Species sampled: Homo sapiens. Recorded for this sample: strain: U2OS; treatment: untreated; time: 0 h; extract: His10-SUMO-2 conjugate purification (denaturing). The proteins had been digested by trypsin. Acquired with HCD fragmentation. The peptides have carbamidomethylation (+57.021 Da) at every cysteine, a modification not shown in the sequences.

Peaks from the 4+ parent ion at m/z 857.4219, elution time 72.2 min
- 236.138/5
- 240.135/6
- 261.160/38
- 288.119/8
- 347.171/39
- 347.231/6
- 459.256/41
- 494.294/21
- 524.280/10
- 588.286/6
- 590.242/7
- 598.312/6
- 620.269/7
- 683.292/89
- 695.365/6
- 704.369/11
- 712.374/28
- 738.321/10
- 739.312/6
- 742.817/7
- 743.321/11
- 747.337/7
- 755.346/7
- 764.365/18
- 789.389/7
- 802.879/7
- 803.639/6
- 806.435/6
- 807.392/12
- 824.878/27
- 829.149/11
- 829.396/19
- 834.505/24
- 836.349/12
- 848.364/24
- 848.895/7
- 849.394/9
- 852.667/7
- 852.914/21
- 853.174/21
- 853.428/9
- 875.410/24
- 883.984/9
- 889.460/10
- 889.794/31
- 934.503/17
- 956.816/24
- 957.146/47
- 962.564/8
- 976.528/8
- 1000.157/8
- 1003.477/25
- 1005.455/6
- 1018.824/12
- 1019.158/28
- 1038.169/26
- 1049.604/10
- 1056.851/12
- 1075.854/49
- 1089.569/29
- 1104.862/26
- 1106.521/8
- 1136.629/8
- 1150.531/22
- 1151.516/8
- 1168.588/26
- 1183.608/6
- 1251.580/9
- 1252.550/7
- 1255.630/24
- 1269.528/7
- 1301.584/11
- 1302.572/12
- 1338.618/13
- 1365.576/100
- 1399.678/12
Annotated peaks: y4^2+ = 236.138, b3-H2O = 240.135, y10^2+ = 524.280, p-H2O^4+ = 852.667, p-NH3^4+ = 852.914, y16^2+ = 883.984, y24^3+ = 889.460, y24^3+ M+1 = 889.794, y26^3+ = 956.816, y26^3+ M+1 = 957.146, y18^2+ = 976.528, y28^3+ = 1018.824, y28^3+ M+1 = 1019.158, y30^3+ = 1056.851, y31^3+ = 1075.854, y20^2+ = 1089.569, y32^3+ = 1104.862, y12-NH3 = 1255.630
Leading candidate: LSGGGGESDGFFHPEGQPQRLPQPPEVGPQPAR as its M+1 isotope 0.90
Modified residues: none
Calculated mass: 3424.6549 Da
Cleavages seen: 11 of 32
Protein's organism: Homo sapiens